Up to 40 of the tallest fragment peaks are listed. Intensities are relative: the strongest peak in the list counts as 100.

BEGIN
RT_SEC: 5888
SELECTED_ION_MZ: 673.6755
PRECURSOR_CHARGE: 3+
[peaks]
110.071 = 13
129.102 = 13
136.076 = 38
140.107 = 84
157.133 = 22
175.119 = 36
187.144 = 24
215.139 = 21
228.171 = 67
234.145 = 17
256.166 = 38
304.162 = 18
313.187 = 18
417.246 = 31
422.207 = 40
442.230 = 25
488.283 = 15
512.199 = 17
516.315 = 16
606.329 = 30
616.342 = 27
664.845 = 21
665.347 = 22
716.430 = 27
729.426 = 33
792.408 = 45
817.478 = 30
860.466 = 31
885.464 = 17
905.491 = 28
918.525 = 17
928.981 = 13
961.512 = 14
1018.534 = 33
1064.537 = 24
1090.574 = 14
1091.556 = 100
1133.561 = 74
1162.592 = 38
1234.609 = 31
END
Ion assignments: 110.071 is immonium H, 136.076 is immonium Y, 175.119 is y1, 417.246 is y3, 1090.574 is y8
Candidate: YSNSALGHVNC(cam)TIK(cam)ELR (confidence 35%)

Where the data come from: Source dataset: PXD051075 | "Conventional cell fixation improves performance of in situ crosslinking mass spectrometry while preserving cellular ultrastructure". The study covers Escherichia coli and Homo sapiens. Sample details: strain: A549; material: cells; treatment: 4% formaldehyde fixation; dose: 1 mM labeling reagent; time: 30 min labeling; medium: Ham's F-12K with 10% FBS. Proteolysis was carried out with trypsin. The instrument in this experiment was Orbitrap Eclipse; ions were fragmented by HCD.